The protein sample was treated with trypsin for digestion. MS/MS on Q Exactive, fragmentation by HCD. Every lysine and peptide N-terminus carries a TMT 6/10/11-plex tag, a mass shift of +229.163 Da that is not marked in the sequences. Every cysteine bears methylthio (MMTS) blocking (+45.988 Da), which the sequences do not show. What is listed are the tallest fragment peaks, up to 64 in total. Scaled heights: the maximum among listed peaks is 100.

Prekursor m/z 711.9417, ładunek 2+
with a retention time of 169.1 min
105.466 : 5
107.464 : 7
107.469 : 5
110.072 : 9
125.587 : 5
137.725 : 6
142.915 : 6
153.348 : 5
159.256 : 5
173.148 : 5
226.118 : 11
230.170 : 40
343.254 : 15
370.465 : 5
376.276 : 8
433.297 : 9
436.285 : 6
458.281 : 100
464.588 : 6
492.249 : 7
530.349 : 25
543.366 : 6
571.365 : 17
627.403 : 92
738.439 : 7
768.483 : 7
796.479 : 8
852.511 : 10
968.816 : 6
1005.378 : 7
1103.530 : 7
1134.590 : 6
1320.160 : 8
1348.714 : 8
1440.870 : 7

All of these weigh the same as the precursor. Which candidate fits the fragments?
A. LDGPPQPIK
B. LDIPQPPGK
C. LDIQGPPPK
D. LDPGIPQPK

Result: B, LDIPQPPGK. Matched b and y ions stand at 3 for A, 9 for B, 5 for C and 3 for D.

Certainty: 0.99
Interpreted peaks: y1 376.276, y2 433.297, y3 530.349, y4 627.403, y6 852.511, b1 343.254, b2 458.281, b3 571.365, b5 796.479, y5-NH3 738.439, a3 543.366, a5 768.483, internal-PQ 226.118, whole tag 230.170